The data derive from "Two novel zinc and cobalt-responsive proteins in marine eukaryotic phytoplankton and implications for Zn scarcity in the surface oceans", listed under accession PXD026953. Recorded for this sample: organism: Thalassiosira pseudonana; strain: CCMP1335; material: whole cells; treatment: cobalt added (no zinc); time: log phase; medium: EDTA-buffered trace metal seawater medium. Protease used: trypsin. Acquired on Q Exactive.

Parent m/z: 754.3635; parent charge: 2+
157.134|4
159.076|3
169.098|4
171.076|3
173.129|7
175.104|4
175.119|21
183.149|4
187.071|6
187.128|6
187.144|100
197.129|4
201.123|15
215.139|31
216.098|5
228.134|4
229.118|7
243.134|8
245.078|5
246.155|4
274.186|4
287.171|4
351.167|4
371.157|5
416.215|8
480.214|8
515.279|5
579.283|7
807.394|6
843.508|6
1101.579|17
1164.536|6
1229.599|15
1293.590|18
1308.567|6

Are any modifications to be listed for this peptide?
Yes. Modification(s): oxidation on M12.

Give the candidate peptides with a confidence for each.
TIEDELEVVEGM(ox)K - 0.99

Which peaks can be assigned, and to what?
351.167 = y3+ | 480.214 = y4+ | 579.283 = y5+ | 807.394 = y7+ | 1164.536 = y10+ | 1293.590 = y11+ | 215.139 = b2+ | 287.171 = y3-CH4SO+ | 416.215 = y4-CH4SO+ | 1229.599 = y11-CH4SO+ | 197.129 = b2-H2O+ | 187.144 = a2+ | 159.076 = int(EG-CO) | 187.071 = int(EG) | 201.123 = int(EV-CO) | 229.118 = int(EV) | 243.134 = int(IE) | 245.078 = int(ED)